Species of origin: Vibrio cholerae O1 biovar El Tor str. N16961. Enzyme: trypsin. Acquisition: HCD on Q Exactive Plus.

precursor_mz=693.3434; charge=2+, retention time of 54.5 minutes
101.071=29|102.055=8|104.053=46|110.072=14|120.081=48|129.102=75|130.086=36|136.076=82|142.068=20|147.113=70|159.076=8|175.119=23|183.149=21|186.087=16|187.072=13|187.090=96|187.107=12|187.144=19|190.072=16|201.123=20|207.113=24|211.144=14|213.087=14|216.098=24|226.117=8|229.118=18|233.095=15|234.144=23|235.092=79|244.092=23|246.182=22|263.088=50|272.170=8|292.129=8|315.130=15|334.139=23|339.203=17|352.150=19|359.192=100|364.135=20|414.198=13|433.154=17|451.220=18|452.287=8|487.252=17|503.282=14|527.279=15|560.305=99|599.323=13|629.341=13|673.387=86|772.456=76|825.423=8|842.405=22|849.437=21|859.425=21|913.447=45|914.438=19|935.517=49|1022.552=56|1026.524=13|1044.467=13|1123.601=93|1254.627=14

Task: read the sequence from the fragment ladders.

A precursor at m/z 693.3434 with charge 2+ means a neutral mass of 1384.672 Da.

y series, C-terminal residue first, counted from water plus a proton (19.018):
y1 147.113: +128.095 = K
y2 246.182: +99.069 = V
y4 503.282: +257.100 = a gap (could be A + W, or E + Q, in either order)
y5 560.305: +57.023 = G
y6 673.387: +113.082 = L/I
y7 772.456: +99.069 = V
y8 935.517: +163.061 = Y
y9 1022.552: +87.035 = S
y10 1123.601: +101.049 = T
y11 1254.627: +131.026 = M
Interval from the last y ion to the full peptide (MH+): 131.05 = M

b-ion ladder, read starting at the N-terminus, from a single proton (1.007):
b2 263.088: +262.081 = a gap (could be D + F, or D + M(+15.99), or M + M, in either order)
b3 364.135: +101.047 = T

These steps get as far as MMTSYVLG[257.100 Da]VK, leaving the gaps open. L = Leu or Ile.

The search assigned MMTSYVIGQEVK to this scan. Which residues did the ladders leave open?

- QE: calculated 257.101, observed 257.100
Peptide mass: 1384.673 Da (calculated).

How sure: 0.99
Explained peaks: y1 (147.113), y2 (246.182), y4 (503.282), y5 (560.305), y6 (673.387), y7 (772.456), y8 (935.517), y9 (1022.552), y10 (1123.601), y11 (1254.627), b2 (263.088), b3 (364.135), y1-H2O (129.102), y1-NH3 (130.086), b4-H2O (433.154), a2 (235.092), internal GQ (186.087), internal EV-CO (201.123), internal EV (229.118), internal MT (233.095), internal GQE (315.130), internal TSY-H2O (334.139), internal TSY (352.150), internal GQEV (414.198), internal TSYV (451.220), Q immonium (101.071), E immonium (102.055), M immonium (104.053), Y immonium (136.076)